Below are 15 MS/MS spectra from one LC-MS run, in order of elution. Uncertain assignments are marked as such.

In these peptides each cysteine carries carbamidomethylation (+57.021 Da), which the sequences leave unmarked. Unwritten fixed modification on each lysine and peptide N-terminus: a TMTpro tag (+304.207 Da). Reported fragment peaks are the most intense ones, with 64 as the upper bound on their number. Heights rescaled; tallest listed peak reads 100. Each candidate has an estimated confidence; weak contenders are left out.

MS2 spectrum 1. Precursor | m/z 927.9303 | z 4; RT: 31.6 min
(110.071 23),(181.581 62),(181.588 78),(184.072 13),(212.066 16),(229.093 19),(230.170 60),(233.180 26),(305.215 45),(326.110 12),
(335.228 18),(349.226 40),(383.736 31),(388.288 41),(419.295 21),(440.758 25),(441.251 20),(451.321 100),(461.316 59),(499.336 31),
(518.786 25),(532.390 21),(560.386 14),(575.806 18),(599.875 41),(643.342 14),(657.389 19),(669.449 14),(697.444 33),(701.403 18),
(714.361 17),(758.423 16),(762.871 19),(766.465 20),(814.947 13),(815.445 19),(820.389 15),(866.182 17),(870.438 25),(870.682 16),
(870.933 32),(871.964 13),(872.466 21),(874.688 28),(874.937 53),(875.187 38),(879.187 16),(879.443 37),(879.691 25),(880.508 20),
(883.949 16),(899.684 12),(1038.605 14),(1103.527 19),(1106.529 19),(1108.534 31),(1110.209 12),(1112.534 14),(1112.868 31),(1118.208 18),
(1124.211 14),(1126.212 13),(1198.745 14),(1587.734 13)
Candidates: {"RVHS[Phospho]NSS[Phospho]NYNNNNNNNSDSNNKK isolated at M+1": "low", "RVHS[Phospho]NS[Phospho]SNYNNNNNNNSDSNNKK isolated at M+1": "very low", "RVHS[Phospho]NSSNY[Phospho]NNNNNNNSDSNNKK isolated at M+1": "very low"}
The fragments leave the site open.
Measured neutral mass: 3707.692 Da (M+1 peak)
Assignments under the best match:
110.07 → immonium H
305.22 → whole tag
349.23 → b3^2
383.74 → b4-98^2
440.76 → b5-98^2
451.32 → y1
461.32 → b1
499.34 → y3^2
532.39 → a2
560.39 → b2
599.88 → y5^2
657.39 → y6^2
669.45 → a3
697.44 → b3
766.47 → b4-98
814.95 → y9^2
815.45 → y9^2 isotope
871.96 → y10^2
872.47 → y10^2 isotope
880.51 → b5-98
1198.75 → y5

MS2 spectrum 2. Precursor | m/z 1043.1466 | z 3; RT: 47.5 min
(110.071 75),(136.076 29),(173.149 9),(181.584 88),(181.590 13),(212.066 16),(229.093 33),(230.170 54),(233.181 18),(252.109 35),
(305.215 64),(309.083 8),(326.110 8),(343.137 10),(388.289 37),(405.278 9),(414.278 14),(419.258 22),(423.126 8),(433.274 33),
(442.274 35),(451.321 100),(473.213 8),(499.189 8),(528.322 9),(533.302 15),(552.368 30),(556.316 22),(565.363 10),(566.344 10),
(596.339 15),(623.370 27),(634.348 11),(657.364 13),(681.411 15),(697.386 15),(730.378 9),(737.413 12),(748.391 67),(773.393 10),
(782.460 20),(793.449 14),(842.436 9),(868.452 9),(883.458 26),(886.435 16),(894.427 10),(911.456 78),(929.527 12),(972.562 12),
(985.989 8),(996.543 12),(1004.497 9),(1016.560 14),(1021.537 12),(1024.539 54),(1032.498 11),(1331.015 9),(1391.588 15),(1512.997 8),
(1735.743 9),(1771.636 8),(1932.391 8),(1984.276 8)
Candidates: {"NNTNYIHNNNNNSSSS[Phospho]VMNGDK isolated at M+1": "very low", "NNTNYIHNNNNNSSS[Phospho]SVMNGDK isolated at M+1": "very low", "NNTNYIHNNNNNSS[Phospho]SSVMNGDK isolated at M+1": "very low", "NNTNYIHNNNNNS[Phospho]SSSVMNGDK isolated at M+1": "very low"}
The fragments leave the site open.
Measured neutral mass: 3126.418 Da (M+1 peak)
Assignments under the best match:
110.07 → immonium H
136.08 → immonium Y
305.22 → whole tag
343.14 → int(NNN)
419.26 → b1
451.32 → y1
533.30 → b2
566.34 → y2
623.37 → y3
634.35 → b3
730.38 → b4-18
737.41 → y4
748.39 → b4
868.45 → y5
883.46 → a5
894.43 → b5-17
911.46 → b5
996.54 → a6
1024.54 → b6

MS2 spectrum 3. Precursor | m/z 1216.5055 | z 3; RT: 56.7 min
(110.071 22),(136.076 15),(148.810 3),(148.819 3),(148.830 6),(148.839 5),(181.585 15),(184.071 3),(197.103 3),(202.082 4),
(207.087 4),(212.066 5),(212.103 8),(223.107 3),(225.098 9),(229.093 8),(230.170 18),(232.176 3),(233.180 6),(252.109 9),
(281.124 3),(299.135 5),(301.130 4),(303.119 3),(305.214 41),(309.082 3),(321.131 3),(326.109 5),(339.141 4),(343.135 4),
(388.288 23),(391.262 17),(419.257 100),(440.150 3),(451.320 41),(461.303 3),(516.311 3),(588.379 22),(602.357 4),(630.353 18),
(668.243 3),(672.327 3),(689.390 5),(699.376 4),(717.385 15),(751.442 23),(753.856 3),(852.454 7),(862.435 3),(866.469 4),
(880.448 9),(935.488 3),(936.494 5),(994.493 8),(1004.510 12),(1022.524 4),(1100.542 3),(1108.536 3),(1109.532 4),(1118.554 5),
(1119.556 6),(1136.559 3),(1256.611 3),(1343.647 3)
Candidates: {"NPNSYNNNNNMNSYYS[Phospho]HNSS[Phospho]DYHK isolated at M+1": "very low", "NPNSYNNNNNMNS[Phospho]YYSHNSS[Phospho]DYHK isolated at M+1": "very low", "NPNSYNNNNNMNSYY[Phospho]SHNSS[Phospho]DYHK isolated at M+1": "very low", "NPNSYNNNNNMNSY[Phospho]YSHNSS[Phospho]DYHK isolated at M+1": "very low"}
The fragments leave the site open.
Measured neutral mass: 3646.495 Da (M+1 peak)
Assignments under the best match:
110.07 → immonium H
136.08 → immonium Y
184.07 → int(NS-18)
202.08 → int(NS)
212.10 → int(PN)
229.09 → int(NN)
252.11 → int(HN)
281.12 → int(PNS-18)
299.14 → int(PNS)
301.13 → int(YH)
305.21 → whole tag
321.13 → int(HNS-18)
339.14 → int(HNS)
343.14 → int(NNN)
391.26 → a1
419.26 → b1
451.32 → y1
516.31 → b2
588.38 → y2
602.36 → a3
630.35 → b3
689.39 → a4
699.38 → b4-18
717.39 → b4
751.44 → y3
852.45 → a5
862.44 → b5-18
866.47 → y4
880.45 → b5
935.49 → y5-98
936.49 → y5-98 isotope
994.49 → b6
1022.52 → y6-98
1108.54 → b7
1109.53 → b7 isotope
1136.56 → y7-98

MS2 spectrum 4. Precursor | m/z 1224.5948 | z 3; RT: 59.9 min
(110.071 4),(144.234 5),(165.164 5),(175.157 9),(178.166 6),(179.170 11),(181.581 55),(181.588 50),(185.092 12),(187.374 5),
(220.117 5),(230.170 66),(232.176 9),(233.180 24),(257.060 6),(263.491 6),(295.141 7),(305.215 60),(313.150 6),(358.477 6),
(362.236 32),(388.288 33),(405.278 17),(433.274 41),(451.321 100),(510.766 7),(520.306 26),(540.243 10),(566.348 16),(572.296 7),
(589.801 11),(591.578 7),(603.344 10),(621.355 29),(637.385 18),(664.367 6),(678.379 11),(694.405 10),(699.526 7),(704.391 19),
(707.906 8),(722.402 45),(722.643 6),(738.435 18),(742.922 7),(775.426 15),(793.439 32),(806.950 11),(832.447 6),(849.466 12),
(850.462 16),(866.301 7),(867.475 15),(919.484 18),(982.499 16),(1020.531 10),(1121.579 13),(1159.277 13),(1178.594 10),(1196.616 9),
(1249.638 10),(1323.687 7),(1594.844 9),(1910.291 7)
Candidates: {"GASTTAGS[Phospho]TTGATTGANAVQS[Phospho]KDETADK isolated at M+1": "very low", "GASTTAGS[Phospho]TTGATT[Phospho]GANAVQSKDETADK isolated at M+1": "very low", "GASTTAGS[Phospho]TTGAT[Phospho]TGANAVQSKDETADK isolated at M+1": "very low", "GASTTAGST[Phospho]TGATTGANAVQS[Phospho]KDETADK isolated at M+1": "very low"}
The fragments leave the site open.
Measured neutral mass: 3670.763 Da (M+1 peak)
Assignments under the best match:
305.22 → whole tag
362.24 → b1
405.28 → a2
433.27 → b2
451.32 → y1
520.31 → b3
566.35 → y2
603.34 → b4-18
621.36 → b4
637.39 → y3
694.41 → a5
704.39 → b5-18
707.91 → y7^2
722.40 → b5
738.44 → y4
775.43 → b6-18
793.44 → b6
832.45 → b7-18
849.47 → y5-18
850.46 → b7
867.48 → y5
919.48 → b8-98
982.50 → y6
1020.53 → b9-98
1121.58 → b10-98
1178.59 → b11-98
1249.64 → b12-98

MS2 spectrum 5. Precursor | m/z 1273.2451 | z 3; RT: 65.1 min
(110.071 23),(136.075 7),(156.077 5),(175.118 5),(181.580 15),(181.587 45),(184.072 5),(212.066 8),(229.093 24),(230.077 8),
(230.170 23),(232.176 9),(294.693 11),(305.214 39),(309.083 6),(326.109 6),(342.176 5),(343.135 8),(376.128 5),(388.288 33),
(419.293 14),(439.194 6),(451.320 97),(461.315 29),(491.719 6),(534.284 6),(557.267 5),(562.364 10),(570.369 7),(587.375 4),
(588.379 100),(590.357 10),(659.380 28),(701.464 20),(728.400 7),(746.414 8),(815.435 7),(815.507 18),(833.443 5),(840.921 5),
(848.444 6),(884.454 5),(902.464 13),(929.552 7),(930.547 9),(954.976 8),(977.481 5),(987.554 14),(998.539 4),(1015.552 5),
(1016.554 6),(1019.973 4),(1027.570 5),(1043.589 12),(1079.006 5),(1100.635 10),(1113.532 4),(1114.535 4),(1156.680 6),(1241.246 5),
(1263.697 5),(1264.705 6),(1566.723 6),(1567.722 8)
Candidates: {"RES[Phospho]SSS[Phospho]LLYNNNNNNNM[Oxidation]NNINNNIHK isolated at M+1": "very low", "RESSS[Phospho]S[Phospho]LLYNNNNNNNM[Oxidation]NNINNNIHK isolated at M+1": "very low", "RESS[Phospho]SS[Phospho]LLYNNNNNNNM[Oxidation]NNINNNIHK isolated at M+1": "very low"}
The fragments leave the site open.
Measured neutral mass: 3816.713 Da (M+1 peak)
Assignments under the best match:
110.07 → immonium H
136.08 → immonium Y
229.09 → int(NN)
294.69 → y2^2
305.21 → whole tag
342.18 → int(NNI)
343.14 → int(NNN)
376.13 → int(NNM[Oxidation])
451.32 → y1
461.32 → b1
557.27 → b7-98^2
562.36 → a2
570.37 → y2-18
588.38 → y2
590.36 → b2
659.38 → b3-98
701.46 → y3
746.41 → b4-98
815.51 → y4
833.44 → b5-98
929.55 → y5
930.55 → y5 isotope
1043.59 → y6
1113.53 → b7-98
1114.54 → b7-98 isotope
1156.68 → y7

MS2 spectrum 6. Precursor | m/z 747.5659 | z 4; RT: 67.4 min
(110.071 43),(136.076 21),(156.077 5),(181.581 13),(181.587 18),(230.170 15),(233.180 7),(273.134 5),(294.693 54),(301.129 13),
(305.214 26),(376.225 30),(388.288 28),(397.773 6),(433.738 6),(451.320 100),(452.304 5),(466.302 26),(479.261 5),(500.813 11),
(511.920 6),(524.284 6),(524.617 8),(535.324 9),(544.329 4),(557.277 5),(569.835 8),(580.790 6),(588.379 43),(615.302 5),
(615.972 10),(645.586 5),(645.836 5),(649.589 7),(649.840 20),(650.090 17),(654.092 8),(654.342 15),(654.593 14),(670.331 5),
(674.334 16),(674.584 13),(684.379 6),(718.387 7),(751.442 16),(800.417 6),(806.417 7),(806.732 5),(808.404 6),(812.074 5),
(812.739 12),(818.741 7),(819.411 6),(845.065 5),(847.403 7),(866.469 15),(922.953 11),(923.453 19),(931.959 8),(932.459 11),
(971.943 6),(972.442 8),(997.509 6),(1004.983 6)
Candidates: {"GKHS[Phospho]S[Phospho]S[Phospho]NNS[Phospho]YMDYHK": "moderate", "GKHS[Phospho]SS[Phospho]NNS[Phospho]Y[Phospho]MDYHK": "very low"}
The fragments leave the site open.
Measured neutral mass: 2986.234 Da
Assignments under the best match:
110.07 → immonium H
136.08 → immonium Y
273.13 → int(YH-28)
294.69 → y2^2
301.13 → int(YH)
305.21 → whole tag
376.23 → y3^2
397.77 → b2^2
433.74 → y4^2
451.32 → y1
466.30 → b3^2
500.81 → b4-98^2
580.79 → y6^2
588.38 → y2
615.30 → y7-98^2
751.44 → y3
866.47 → y4
997.51 → y5

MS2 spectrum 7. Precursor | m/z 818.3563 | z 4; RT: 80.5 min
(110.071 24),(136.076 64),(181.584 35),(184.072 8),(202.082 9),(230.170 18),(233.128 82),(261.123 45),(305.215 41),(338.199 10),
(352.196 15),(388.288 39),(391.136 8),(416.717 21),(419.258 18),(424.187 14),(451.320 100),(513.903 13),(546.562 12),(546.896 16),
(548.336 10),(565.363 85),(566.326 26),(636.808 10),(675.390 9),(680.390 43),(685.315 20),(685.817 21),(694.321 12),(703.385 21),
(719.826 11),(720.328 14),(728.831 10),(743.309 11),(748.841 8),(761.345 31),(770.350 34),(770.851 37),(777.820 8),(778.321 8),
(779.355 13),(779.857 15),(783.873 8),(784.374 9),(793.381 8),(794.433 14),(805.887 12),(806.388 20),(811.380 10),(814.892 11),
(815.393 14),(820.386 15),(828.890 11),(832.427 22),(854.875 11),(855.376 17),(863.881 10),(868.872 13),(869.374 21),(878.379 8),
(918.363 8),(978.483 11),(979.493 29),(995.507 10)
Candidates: {"NFHEFSSHDSTVPY[Phospho]Y[Phospho]SNNN[Deamidated]NK": "moderate"}
Measured neutral mass: 3269.396 Da
Assignments:
110.07 → immonium H
136.08 → immonium Y
184.07 → int(SN-18)
202.08 → int(SN)
305.22 → whole tag
352.20 → b3^2
416.72 → b4^2
419.26 → b1
451.32 → y1
548.34 → y2-17
565.36 → y2
566.33 → b2
636.81 → b8-18^2
675.39 → a3
680.39 → y3
694.32 → b9-18^2
703.39 → b3
794.43 → y4
815.39 → b4-17
832.43 → b4
978.48 → y6-17
979.49 → b5
995.51 → y6

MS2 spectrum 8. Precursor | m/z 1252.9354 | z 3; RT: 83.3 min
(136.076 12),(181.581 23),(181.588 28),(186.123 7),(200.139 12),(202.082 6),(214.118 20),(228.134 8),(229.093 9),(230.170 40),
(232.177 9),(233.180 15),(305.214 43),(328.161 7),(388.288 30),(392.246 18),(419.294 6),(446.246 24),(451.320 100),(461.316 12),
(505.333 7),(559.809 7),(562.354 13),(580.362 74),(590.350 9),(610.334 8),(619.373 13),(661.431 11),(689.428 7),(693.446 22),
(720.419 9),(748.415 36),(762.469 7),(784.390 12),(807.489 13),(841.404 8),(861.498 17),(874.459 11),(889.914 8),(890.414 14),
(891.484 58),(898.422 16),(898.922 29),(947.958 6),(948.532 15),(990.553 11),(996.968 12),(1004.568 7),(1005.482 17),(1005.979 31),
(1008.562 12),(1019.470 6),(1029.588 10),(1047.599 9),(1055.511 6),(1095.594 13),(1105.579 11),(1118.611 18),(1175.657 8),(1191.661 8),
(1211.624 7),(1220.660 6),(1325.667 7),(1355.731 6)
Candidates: {"REVSDLNTYS[Phospho]DNDVNVNINNSSNNIEK isolated at M+1": "high"}
Theoretical neutral mass: 3754.7933 Da | Explained intensity: 56% | Measured neutral mass: 3755.784 Da (M+1 peak)
Assignments:
136.08 → immonium Y
186.12 → int(VN-28)
200.14 → int(LN-28)
202.08 → int(NS)
214.12 → int(VN)
228.13 → int(LN)
229.09 → int(NN)
305.21 → whole tag
328.16 → int(NVN)
446.25 → b5^2
451.32 → y1
461.32 → b1
559.81 → b7^2
562.35 → y2-18
580.36 → y2
610.33 → b8^2
661.43 → a3
689.43 → b3
693.45 → y3
807.49 → y4
874.46 → b5-17
891.48 → b5
898.42 → b13-98^2
898.92 → b13-98^2 isotope
947.96 → b14-98^2
990.55 → y6-18
1004.57 → b6
1008.56 → y6
1095.59 → y7
1118.61 → b7

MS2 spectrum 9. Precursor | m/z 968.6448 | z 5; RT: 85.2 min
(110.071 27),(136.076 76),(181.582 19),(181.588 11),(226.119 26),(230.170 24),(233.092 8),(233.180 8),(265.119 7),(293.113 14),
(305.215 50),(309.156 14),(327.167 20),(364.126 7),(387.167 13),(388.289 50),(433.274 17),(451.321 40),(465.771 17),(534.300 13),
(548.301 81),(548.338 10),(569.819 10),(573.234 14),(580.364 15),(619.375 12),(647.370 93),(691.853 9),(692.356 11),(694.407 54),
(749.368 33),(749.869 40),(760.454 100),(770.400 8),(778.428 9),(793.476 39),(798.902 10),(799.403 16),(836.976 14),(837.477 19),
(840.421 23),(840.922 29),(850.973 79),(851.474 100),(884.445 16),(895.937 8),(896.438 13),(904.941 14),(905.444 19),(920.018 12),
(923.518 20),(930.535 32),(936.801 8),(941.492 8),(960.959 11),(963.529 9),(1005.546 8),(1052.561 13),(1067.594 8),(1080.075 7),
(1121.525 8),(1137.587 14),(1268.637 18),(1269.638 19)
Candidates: {"QDVLYETDKPQTMDEAS[Phospho]YEET[Phospho]VDEDAHHVNEK isolated at M+1": "low", "QDVLYETDKPQT[Phospho]MDEASYEET[Phospho]VDEDAHHVNEK isolated at M+1": "very low", "QDVLYETDKPQTMDEASY[Phospho]EET[Phospho]VDEDAHHVNEK isolated at M+1": "very low"}
The fragments leave the site open.
Measured neutral mass: 4838.188 Da (M+1 peak)
Assignments under the best match:
110.07 → immonium H
136.08 → immonium Y
226.12 → int(PQ)
265.12 → int(YE-28)
293.11 → int(YE)
305.22 → whole tag
309.16 → int(PQT-18)
327.17 → int(PQT)
433.27 → b1
451.32 → y1
465.77 → y5^2
534.30 → y6^2
548.30 → b2
548.34 → int(DK)
569.82 → y7^2
573.23 → int(PQTMD)
580.36 → y2
619.38 → a3
647.37 → b3
691.85 → y9^2
692.36 → y9^2 isotope
694.41 → y3
749.37 → y10^2
749.87 → y10^2 isotope
760.45 → b4
778.43 → int(ETDK)
793.48 → y4
798.90 → y11^2
799.40 → y11^2 isotope
840.42 → y12-98^2
840.92 → y12-98^2 isotope
850.97 → b9^2
851.47 → b9^2 isotope
904.94 → y13-98^2
905.44 → y13-98^2 isotope
923.52 → b5
930.54 → y5
963.53 → b11^2
1005.55 → b12-17^2
1052.56 → b6
1067.59 → y6
1268.64 → b8
1269.64 → b8 isotope

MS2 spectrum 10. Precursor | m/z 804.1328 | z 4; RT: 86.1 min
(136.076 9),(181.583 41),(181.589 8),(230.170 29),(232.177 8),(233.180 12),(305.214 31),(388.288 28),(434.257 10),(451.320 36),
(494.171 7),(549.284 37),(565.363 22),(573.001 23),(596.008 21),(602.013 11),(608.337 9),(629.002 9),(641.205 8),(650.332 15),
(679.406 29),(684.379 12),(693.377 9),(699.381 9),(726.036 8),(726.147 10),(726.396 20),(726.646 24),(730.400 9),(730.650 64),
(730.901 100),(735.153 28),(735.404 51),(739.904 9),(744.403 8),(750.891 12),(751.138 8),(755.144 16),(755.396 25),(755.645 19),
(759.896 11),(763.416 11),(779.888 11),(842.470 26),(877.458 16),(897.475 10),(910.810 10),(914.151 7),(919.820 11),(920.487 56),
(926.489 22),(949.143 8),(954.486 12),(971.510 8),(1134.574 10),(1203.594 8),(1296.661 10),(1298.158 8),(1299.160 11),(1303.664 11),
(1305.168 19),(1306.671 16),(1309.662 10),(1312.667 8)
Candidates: {"EDTLNLS[Phospho]RKS[Phospho]S[Phospho]YEYNNK": "high"}
Theoretical neutral mass: 3212.5015 Da | Precursor error: +0.2 ppm | Explained intensity: 25% | Measured neutral mass: 3212.502 Da
Assignments:
136.08 → immonium Y
305.21 → whole tag
434.26 → b1
451.32 → y1
549.28 → b2
565.36 → y2
608.34 → b8-98^2
650.33 → b3
679.41 → y3
763.42 → b4
842.47 → y4
877.46 → b5
954.49 → y5-17
971.51 → y5
1134.57 → y6
1203.59 → y7-98

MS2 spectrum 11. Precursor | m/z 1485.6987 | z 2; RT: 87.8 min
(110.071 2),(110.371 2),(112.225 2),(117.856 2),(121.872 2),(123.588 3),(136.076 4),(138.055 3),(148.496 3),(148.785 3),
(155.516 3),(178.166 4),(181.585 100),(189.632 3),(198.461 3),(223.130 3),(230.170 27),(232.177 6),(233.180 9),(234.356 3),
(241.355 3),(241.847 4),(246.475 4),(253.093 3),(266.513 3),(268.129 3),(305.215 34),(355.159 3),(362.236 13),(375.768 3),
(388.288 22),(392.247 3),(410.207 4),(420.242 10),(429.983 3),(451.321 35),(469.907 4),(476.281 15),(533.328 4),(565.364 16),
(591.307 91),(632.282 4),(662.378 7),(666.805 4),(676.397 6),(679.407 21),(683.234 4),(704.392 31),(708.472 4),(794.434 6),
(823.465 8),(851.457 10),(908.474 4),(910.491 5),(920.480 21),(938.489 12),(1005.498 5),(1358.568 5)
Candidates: {"GNDLFSPTSSS[Phospho]IENNNNDNNK isolated at M+1": "very low", "GNDLFSPTSS[Phospho]SIENNNNDNNK isolated at M+1": "very low", "GNDLFSPTS[Phospho]SSIENNNNDNNK isolated at M+1": "very low", "GNDLFSPT[Phospho]SSSIENNNNDNNK isolated at M+1": "very low"}
The fragments leave the site open.
Measured neutral mass: 2969.383 Da (M+1 peak)
Assignments under the best match:
305.22 → whole tag
362.24 → b1
451.32 → y1
476.28 → b2
565.36 → y2
591.31 → b3
662.38 → y3-17
676.40 → a4
679.41 → y3
704.39 → b4
794.43 → y4
823.47 → a5
851.46 → b5
908.47 → y5
910.49 → a6
920.48 → b6-18
938.49 → b6
1005.50 → y6-17

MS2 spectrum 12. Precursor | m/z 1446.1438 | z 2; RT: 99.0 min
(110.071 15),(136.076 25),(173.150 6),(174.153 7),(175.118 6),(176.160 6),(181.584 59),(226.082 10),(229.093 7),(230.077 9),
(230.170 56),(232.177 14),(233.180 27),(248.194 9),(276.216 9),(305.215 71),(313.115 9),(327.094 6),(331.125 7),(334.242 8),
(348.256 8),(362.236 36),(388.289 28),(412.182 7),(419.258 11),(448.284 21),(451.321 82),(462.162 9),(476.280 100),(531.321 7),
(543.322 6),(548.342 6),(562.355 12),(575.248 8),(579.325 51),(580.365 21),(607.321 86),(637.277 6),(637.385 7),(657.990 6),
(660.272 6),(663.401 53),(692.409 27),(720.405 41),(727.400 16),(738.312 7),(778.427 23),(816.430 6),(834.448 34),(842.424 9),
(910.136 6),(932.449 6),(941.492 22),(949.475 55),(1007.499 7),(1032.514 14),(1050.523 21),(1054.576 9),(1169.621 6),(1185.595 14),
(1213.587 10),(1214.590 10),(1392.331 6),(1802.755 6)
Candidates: {"GNMINDTYYS[Phospho]DNIYDM[Oxidation]EK isolated at M+1": "moderate", "GNMINDTYY[Phospho]SDNIYDM[Oxidation]EK isolated at M+1": "very low", "GNMINDTYYSDNIY[Phospho]DM[Oxidation]EK isolated at M+1": "very low"}
The fragments leave the site open.
Measured neutral mass: 2890.273 Da (M+1 peak)
Assignments under the best match:
136.08 → immonium Y
230.08 → int(ND)
305.22 → whole tag
313.12 → int(NDT-18)
331.13 → int(NDT)
334.24 → a1
362.24 → b1
448.28 → a2
451.32 → y1
476.28 → b2
562.36 → y2-18
579.33 → a3
580.37 → y2
607.32 → b3
663.40 → y3-64
692.41 → a4
720.41 → b4
727.40 → y3
778.43 → y4-64
816.43 → b5-18
834.45 → b5
842.42 → y4
932.45 → b6-17
941.49 → y5-64
949.48 → b6
1032.51 → b7-18
1050.52 → b7
1054.58 → y6-64
1185.60 → a8
1213.59 → b8
1214.59 → b8 isotope

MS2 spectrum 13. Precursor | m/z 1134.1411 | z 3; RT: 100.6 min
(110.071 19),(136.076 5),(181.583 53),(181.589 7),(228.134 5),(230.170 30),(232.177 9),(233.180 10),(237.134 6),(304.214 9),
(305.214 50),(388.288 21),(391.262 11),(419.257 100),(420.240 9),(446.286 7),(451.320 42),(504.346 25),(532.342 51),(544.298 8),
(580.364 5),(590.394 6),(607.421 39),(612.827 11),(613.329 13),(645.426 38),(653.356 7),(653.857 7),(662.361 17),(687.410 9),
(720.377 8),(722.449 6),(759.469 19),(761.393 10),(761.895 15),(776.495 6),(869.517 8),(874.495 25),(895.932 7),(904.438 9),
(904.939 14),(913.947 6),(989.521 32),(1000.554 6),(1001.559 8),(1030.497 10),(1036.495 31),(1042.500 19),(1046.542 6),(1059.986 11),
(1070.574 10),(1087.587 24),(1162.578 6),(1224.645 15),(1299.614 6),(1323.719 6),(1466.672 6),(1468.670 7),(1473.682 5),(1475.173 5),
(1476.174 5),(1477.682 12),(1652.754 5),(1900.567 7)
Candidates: {"NILNDDGS[Phospho]S[Phospho]DGNDT[Phospho]DVHSMFDRK": "high"}
Theoretical neutral mass: 3399.4014 Da | Precursor error: +0.0 ppm | Explained intensity: 66% | Measured neutral mass: 3399.401 Da
Assignments:
110.07 → immonium H
228.13 → int(LN)
237.13 → int(VH)
304.21 → y2^2
305.21 → whole tag
391.26 → a1
419.26 → b1
451.32 → y1
504.35 → a2
532.34 → b2
544.30 → y6^2
590.39 → y2-17
607.42 → y2
612.83 → y7^2
613.33 → y7^2 isotope
645.43 → b3
653.36 → y8-18^2
653.86 → y8-18^2 isotope
662.36 → y8^2
722.45 → y3
759.47 → b4
761.39 → y10-98^2
761.90 → y10-98^2 isotope
869.52 → y4
874.50 → b5
904.44 → y13-98^2
904.94 → y13-98^2 isotope
989.52 → b6
1000.55 → y5
1046.54 → b7
1087.59 → y6
1224.65 → y7
1323.72 → y8

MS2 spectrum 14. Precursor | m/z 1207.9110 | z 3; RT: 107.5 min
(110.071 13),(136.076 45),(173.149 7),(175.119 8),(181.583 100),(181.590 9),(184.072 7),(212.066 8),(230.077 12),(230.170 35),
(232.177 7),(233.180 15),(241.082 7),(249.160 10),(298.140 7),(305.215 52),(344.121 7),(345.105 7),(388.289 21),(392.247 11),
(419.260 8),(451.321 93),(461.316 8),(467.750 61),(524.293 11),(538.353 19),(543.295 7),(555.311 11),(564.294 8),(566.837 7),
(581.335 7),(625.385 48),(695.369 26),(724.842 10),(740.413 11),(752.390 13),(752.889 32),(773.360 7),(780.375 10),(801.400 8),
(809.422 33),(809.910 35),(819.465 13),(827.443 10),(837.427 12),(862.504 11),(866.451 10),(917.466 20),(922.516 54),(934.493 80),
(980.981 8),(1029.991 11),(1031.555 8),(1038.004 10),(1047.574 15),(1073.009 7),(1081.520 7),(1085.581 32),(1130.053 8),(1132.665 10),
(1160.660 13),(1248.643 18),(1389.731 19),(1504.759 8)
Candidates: {"RQTEDILNDNNINDDSLYYLS[Phospho]DSSK isolated at M+1": "very high"}
Theoretical neutral mass: 3619.7176 Da | Explained intensity: 60% | Measured neutral mass: 3620.711 Da (M+1 peak)
Assignments:
136.08 → immonium Y
230.08 → int(ND)
305.22 → whole tag
344.12 → int(NDN)
345.11 → int(NDD)
451.32 → y1
461.32 → b1
467.75 → b5^2
524.29 → b6^2
538.35 → y2
543.30 → y7-98^2
625.39 → y3
695.37 → b9^2
740.41 → y4
752.39 → b10^2
752.89 → b10^2 isotope
819.47 → b4
917.47 → b5-17
922.52 → y6-98
934.49 → b5
1038.00 → b15^2
1047.57 → b6
1073.01 → b16-17^2
1081.52 → b16^2
1085.58 → y7-98
1132.67 → a7
1160.66 → b7
1248.64 → y8-98
1389.73 → b9

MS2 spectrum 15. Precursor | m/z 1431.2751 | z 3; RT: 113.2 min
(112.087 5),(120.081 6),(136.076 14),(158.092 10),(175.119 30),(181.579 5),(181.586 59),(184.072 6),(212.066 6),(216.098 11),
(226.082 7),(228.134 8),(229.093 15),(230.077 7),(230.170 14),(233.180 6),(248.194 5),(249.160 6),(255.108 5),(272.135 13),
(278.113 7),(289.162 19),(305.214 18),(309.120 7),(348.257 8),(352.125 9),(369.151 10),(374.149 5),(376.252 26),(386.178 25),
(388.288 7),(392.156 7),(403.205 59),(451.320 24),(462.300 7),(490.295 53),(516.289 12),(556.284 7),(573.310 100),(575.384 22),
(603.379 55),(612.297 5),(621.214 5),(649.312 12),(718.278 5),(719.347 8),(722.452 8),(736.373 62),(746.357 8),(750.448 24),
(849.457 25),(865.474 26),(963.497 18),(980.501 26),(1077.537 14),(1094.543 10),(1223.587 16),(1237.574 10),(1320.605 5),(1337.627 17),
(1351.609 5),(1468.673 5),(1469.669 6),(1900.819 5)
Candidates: {"ANIFDDNENMQNTNNYIDNNS[Phospho]NNCNNLYGINNR isolated at M+1": "low", "ANIFDDNENMQNT[Phospho]NNYIDNNSNNCNNLYGINNR isolated at M+1": "very low"}
The fragments leave the site open.
Measured neutral mass: 4290.803 Da (M+1 peak)
Assignments under the best match:
112.09 → immonium R-17
120.08 → immonium F
136.08 → immonium Y
158.09 → y1-17
175.12 → y1
216.10 → int(NT)
228.13 → int(NI)
229.09 → int(NN)
230.08 → int(DN)
272.14 → y2-17
278.11 → int(NY)
289.16 → y2
305.21 → whole tag
348.26 → a1
374.15 → int(NMQ)
376.25 → b1
386.18 → y3-17
392.16 → int(NNY)
403.21 → y3
462.30 → a2
490.30 → b2
516.29 → y4
556.28 → y5-17
573.31 → y5
575.38 → a3
603.38 → b3
719.35 → y6-17
722.45 → a4
736.37 → y6
750.45 → b4
849.46 → y7
865.47 → b5
963.50 → y8
980.50 → b6
1077.54 → y9
1094.54 → b7
1223.59 → b8
1237.57 → y10
1320.61 → b9-17
1337.63 → b9
1351.61 → y11
1468.67 → b10
1469.67 → b10 isotope

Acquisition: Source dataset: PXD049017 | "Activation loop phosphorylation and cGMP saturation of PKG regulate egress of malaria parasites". Organism(s): Plasmodium falciparum 3D7. The study examines how stimulation loop phosphorylation (T695) and cGMP binding regulate the Plasmodium falciparum cGMP-dependent protein kinase PKG during egress. Schizonts from a PKG-GFP control line and rapamycin-treated T695A and T695E mutant lines were synchronised with compound 2, released for 15 minutes, and profiled by TMTpro 18-plex phosphoproteomics. All conditions are mixed in each run. The sample: strain: 3D7; material: schizonts; treatment: compound 2 for 2 h then washout for 15 min; extract: phosphopeptides (SMOAC TiO2 and Fe-NTA), high pH reversed-phase fraction; tmt mix: PKG-GFP control, pkg T695A and pkg T695E lines (rapamycin treated), 3 biological x 2 technical replicates; fraction: 4. Digest: trypsin. The measurements used Orbitrap Eclipse as the mass spectrometer and HCD for fragmentation.